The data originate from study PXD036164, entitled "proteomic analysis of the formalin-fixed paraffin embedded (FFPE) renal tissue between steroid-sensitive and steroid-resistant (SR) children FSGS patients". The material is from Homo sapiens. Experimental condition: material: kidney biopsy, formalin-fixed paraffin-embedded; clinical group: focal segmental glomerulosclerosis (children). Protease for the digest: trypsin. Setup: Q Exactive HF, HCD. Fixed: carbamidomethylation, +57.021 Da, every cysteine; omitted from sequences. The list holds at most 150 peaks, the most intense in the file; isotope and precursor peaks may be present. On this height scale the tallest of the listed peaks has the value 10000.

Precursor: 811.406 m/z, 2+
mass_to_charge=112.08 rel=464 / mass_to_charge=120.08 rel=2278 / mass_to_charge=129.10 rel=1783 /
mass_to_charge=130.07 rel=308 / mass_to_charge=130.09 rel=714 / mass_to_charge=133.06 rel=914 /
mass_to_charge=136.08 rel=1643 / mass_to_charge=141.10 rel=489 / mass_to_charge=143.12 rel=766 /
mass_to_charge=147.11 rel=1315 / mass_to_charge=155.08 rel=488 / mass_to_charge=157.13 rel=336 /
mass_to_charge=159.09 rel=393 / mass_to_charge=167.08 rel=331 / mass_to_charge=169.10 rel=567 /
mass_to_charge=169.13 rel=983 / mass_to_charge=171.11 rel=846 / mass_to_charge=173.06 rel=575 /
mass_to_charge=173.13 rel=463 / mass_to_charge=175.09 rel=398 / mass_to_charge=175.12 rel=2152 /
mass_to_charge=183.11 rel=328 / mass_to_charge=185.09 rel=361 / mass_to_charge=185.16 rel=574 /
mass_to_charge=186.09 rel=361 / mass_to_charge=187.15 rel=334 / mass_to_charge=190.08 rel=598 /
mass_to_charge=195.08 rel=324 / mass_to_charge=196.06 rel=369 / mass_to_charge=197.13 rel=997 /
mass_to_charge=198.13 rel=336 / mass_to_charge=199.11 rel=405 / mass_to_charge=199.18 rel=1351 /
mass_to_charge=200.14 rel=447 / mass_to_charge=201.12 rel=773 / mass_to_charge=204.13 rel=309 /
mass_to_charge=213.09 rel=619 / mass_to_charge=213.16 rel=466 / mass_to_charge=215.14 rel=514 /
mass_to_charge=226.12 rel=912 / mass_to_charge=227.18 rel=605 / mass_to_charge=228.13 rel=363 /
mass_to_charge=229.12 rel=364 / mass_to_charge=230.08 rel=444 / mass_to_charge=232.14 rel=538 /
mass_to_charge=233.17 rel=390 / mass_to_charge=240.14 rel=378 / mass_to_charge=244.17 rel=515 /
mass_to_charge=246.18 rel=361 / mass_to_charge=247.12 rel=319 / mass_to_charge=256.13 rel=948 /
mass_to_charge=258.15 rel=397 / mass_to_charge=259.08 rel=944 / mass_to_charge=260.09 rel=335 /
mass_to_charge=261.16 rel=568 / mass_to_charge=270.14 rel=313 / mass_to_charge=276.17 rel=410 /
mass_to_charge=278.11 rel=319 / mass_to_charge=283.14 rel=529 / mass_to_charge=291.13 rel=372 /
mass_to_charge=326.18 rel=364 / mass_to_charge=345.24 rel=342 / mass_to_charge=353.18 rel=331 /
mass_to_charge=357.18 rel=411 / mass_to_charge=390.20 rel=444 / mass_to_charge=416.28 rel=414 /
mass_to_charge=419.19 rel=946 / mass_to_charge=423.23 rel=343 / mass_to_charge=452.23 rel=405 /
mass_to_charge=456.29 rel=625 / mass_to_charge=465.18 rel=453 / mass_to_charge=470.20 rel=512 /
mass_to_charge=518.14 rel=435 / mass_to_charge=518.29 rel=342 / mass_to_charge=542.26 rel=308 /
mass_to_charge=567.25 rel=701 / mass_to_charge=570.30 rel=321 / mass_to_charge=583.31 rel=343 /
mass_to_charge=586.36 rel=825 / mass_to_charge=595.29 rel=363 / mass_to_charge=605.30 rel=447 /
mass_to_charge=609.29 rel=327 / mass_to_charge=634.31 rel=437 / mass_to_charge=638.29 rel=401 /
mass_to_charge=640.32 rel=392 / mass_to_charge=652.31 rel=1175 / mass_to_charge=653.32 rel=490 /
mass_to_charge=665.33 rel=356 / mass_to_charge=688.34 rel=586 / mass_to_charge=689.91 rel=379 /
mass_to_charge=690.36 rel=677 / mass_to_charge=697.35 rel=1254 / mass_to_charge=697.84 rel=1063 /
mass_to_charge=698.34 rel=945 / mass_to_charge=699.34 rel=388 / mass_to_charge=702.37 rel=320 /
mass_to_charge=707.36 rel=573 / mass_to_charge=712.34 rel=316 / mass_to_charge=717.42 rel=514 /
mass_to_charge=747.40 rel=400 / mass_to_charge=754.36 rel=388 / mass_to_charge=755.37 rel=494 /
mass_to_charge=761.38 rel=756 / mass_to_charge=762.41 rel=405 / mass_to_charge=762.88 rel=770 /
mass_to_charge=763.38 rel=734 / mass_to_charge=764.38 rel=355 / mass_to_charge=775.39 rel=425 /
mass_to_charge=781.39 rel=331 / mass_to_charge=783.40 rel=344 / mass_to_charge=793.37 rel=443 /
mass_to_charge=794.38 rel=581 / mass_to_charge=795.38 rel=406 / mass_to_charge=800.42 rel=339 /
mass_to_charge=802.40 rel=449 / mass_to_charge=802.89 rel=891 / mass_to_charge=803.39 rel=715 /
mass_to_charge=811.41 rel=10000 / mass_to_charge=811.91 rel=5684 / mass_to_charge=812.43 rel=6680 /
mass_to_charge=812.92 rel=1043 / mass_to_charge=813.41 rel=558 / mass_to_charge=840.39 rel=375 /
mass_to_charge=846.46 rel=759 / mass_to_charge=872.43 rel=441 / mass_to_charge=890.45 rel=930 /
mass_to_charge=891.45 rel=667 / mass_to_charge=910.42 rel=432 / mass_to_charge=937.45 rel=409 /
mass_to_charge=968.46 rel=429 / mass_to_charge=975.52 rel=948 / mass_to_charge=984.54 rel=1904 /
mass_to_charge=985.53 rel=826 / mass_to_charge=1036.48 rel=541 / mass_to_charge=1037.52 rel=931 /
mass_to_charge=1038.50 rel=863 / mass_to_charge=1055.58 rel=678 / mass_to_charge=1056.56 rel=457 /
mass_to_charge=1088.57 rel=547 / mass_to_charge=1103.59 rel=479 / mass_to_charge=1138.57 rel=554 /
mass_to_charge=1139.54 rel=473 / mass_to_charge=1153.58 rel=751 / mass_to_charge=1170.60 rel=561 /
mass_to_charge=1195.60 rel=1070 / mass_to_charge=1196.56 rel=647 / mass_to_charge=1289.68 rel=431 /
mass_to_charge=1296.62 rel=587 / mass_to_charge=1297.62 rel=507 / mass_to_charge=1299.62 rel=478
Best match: LDPTGTFEK(+27.99)EMIGR
Reliability: 90%
Modifications: formylation on K9
Bond coverage: 10 of 13
From protein: 2,4-dienoyl-CoA reductase [(3E)-enoyl-CoA-producing], mitochondrial (DECR1, Q16698)
Residues: 252-265
Species: Homo sapiens
Neutral mass: 1620.797 Da
Residues the ladder does not order: L1-D2, E10-I12
Assigned peaks:
120.08	F immonium
175.12	y1
201.12	a2
229.12	b2
232.14	y2
256.13	internal PTG
326.18	b3
357.18	internal PTGT
605.30	y5
688.34	y12-H2O++
697.35	y12++
697.84	y12++ isotope
761.38	y6
802.40	parent-H2O++
802.89	parent-NH3++
803.39	parent-NH3++ isotope
872.43	y7-H2O
890.45	y7
891.45	y7 isotope
1037.52	y8
1138.57	y9
1195.60	y10
1296.62	y11
1297.62	y11 isotope